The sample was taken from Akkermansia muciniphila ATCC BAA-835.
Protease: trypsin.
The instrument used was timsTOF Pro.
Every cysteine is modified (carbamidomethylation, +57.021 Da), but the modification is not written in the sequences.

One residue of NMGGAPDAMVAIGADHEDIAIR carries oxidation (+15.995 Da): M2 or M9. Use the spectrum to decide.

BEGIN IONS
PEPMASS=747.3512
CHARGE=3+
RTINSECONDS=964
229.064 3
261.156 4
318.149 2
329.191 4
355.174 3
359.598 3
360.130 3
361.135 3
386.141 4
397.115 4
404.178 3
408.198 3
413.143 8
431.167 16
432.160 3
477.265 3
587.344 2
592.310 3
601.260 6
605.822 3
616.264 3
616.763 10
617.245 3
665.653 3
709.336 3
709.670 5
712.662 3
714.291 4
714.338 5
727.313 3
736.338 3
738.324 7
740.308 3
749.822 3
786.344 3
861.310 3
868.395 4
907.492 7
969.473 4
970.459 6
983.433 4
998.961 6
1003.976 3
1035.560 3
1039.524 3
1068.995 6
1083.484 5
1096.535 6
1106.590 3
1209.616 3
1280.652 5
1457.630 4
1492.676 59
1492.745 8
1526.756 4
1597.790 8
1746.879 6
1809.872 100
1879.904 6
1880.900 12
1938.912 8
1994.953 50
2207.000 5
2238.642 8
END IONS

The modification is placed on M9, which gives NMGGAPDAM(ox)VAIGADHEDIAIR. Localization to M9 is in line with b5 at 431.167, y17 at 1809.872 and y20 at 1994.953; localization to M2 is not.

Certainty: very strong
Peak assignments: 229.064 is b2-NH3, 318.149 is int(AM(ox)V), 360.130 is b4, 431.167 is b5, 587.344 is y5, 601.260 is int(PDAM(ox)VA), 665.653 is y20+++, 709.336 is y21+++, 709.670 is y21+++ isotope, 714.291 is b8, 861.310 is b9, 969.473 is y19++, 1039.524 is y9, 1096.535 is y10, 1209.616 is y11, 1280.652 is y12, 1526.756 is y14, 1597.790 is y15, 1809.872 is y17, 1880.900 is y18, 1994.953 is y20